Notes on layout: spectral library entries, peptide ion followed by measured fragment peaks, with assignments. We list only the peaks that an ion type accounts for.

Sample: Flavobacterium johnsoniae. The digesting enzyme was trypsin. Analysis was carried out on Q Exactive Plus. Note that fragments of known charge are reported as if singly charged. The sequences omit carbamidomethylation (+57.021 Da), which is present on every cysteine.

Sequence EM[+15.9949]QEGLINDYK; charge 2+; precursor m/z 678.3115
<pre>
Ion at 101.071, int. 29 immonium Q
Ion at 129.102, int. 60 y1-H2O
Ion at 136.076, int. 62 immonium Y
Ion at 147.113, int. 51 y1
Ion at 213.087, int. 45 b2-CH4SO
Ion at 258.109, int. 21 int. QE
Ion at 259.075, int. 89 b2-H2O
Ion at 310.176, int. 59 y2
Ion at 315.130, int. 30 int. QEG
Ion at 387.131, int. 31 b3-H2O
Ion at 539.245, int. 78 y4
Ion at 652.327, int. 73 y5
Ion at 822.435, int. 100 y7
Ion at 1062.511, int. 49 y9-NH3
</pre>
Assignment confidence: 99%

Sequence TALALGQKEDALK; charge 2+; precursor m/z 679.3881
<pre>
Ion at 129.102, int. 48 y1-H2O
Ion at 130.086, int. 37 y1-NH3
Ion at 145.097, int. 27 a2
Ion at 147.113, int. 48 y1
Ion at 173.092, int. 100 b2
Ion at 260.196, int. 26 y2
Ion at 286.175, int. 84 b3
Ion at 357.212, int. 63 b4
Ion at 536.800, int. 39 y10++
Ion at 575.301, int. 21 y5
Ion at 888.479, int. 99 y8
Ion at 1001.558, int. 69 y9
Ion at 1072.590, int. 25 y10
Ion at 1185.678, int. 66 y11
</pre>
Assignment confidence: 99%